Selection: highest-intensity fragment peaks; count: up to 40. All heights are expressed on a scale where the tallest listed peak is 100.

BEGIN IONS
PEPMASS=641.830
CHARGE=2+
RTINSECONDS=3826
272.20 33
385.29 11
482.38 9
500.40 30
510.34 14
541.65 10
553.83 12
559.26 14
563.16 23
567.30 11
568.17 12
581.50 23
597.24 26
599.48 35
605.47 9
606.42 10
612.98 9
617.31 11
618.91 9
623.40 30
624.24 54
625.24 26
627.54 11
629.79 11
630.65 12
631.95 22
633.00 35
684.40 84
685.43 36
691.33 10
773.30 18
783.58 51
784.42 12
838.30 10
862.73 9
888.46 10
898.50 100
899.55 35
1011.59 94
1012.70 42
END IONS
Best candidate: TGILDVSSDFTK (99%)
Calculated mass: 1281.6452 Da | Matched intensity: 69% | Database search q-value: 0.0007
Assignments:
510.34 y4
597.24 y5
684.40 y6
783.58 y7
898.50 y8
1011.59 y9
563.16 y10^2
272.20 b3
385.29 b4
500.40 b5
599.48 b6
888.46 b9
482.38 b5-H2O
581.50 b6-H2O
633.00 parent-H2O^2
685.43 y6+i
784.42 y7+i
899.55 y8+i
1012.70 y9+i

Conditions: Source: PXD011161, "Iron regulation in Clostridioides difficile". Biological source: Clostridioides difficile 050-P50-2011. Protein cleavage by trypsin. Mass spectrometer LTQ Orbitrap Elite, fragmentation CID. Fragments were measured at unit resolution, so match them within 0.5 m/z.